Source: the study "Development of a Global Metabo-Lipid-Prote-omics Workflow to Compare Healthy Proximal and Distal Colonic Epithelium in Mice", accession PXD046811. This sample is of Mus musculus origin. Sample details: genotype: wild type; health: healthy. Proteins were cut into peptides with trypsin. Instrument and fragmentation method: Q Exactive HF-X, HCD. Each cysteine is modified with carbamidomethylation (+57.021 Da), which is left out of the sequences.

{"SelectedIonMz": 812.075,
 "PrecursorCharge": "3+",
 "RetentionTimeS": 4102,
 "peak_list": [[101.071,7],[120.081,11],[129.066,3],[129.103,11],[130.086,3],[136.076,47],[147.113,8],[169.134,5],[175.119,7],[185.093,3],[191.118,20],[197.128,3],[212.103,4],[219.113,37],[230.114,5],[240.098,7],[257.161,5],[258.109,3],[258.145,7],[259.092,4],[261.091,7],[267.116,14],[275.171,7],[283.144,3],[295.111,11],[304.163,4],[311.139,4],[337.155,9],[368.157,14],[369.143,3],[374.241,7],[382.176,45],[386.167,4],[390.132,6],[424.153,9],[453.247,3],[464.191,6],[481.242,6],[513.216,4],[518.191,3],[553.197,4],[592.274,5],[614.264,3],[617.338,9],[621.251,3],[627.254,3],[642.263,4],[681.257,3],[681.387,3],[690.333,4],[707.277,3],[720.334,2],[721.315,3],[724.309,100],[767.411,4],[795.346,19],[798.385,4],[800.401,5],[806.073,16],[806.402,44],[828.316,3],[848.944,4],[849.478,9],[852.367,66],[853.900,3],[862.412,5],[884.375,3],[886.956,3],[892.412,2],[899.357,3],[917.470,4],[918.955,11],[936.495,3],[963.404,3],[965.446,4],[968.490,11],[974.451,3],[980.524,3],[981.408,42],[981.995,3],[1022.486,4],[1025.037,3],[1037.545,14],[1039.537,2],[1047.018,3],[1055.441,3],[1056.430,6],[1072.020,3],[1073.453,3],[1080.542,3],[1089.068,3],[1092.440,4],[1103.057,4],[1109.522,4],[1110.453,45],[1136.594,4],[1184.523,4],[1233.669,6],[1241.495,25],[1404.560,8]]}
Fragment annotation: 136.076 is imm. Y, 806.402 is parent-NH3^3, 806.073 is parent-H2O^3, 1037.545 is y10, 120.081 is imm. F, 129.103 is y1-H2O, 849.478 is y8, 617.338 is y12^2, 147.113 is y1, 275.171 is y2, 258.145 is y2-NH3, 374.241 is y3, 101.071 is a1, 1233.669 is y12, 1056.430 is b9-NH3, 257.161 is y2-H2O, 230.114 is b2, 592.274 is b10-H2O^2, 690.333 is b12-H2O^2, 1022.486 is b19-NH3^2, 1184.523 is b10-NH3, 848.944 is y16^2, 917.470 is y17^2, 212.103 is b2-H2O, 1103.057 is y20^2, 767.411 is y15^2, 965.446 is b18-H2O^2, 884.375 is b7-NH3, 130.086 is y1-NH3, 980.524 is y9, 721.315 is b6-NH3, 681.387 is y13^2, 974.451 is b18^2, 1072.020 is b20-NH3^2, 981.995 is y18^2, 1055.441 is b9-H2O, 1073.453 is b9, 892.412 is b17-NH3^2, 720.334 is b6-H2O
Peptide matches: {"QTLEEHYGDKPVGMGGTFIVQK": "very high, 99%"}
Molecular formula: C108H168N28O34S
Share of listed intensity explained: 31%
Bonds covered: 14 of 21
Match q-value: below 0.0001
Measured neutral mass: 2433.203 Da
Order taken from the database: Q1-T2, L3-E4, G8-D9, P11-V12, G15-F18